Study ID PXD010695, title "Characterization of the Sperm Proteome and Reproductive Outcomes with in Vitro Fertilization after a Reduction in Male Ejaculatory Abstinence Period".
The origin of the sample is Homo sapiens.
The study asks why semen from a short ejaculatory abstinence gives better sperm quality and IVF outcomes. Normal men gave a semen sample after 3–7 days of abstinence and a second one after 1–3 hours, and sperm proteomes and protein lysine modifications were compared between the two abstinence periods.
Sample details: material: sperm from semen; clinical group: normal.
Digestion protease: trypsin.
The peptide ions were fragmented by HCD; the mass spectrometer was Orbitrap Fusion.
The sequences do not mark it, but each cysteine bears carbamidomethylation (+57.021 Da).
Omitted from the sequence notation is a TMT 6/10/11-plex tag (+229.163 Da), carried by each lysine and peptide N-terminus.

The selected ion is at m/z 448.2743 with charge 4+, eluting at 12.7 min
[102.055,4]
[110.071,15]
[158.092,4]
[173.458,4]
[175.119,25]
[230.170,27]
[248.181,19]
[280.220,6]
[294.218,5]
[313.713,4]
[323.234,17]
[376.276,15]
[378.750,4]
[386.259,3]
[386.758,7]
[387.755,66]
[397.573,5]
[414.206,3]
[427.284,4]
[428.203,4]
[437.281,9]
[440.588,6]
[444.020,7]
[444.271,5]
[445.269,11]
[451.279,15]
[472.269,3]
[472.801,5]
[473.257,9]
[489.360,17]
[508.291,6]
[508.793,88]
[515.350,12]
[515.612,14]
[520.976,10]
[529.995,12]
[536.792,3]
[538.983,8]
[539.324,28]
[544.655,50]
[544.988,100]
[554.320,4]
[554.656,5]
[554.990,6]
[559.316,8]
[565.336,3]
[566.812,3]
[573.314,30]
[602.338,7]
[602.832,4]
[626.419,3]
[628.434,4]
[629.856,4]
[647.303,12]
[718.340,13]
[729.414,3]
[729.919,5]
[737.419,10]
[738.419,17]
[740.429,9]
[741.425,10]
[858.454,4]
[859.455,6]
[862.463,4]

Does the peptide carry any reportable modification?
No, there is none to report.

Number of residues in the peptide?
The peptide is 9 residues long.

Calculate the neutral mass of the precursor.
M = (m/z − 1.00728) × 4 = 1789.068 Da.

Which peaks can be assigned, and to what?
175.119 is y1 +R | 323.234 is y3^2 +LK | 387.755 is y4^2 +E | 445.269 is y5^2 +D | 566.812 is y7^2 +NE | 294.218 is b1^2 +K | 386.758 is b3^2 +AN | 451.279 is b4^2 +E | 508.793 is b5^2 +D | 573.314 is b6^2 +E | 629.856 is b7^2 +L | 539.324 is b8^3 +K | 158.092 is y1-17 | 515.350 is y2-17 | 628.434 is y3-17 | 378.750 is y4-18^2 | 444.020 is precursor-17^4 | 102.055 is immonium E | 230.170 is cleaved tag | 444.271 is precursor-17^4 isotope

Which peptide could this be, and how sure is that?
KANEDELKR, 0.99

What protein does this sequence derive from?
26S proteasome non-ATPase regulatory subunit 6 (PSMD6, Q15008), residues 75 to 83.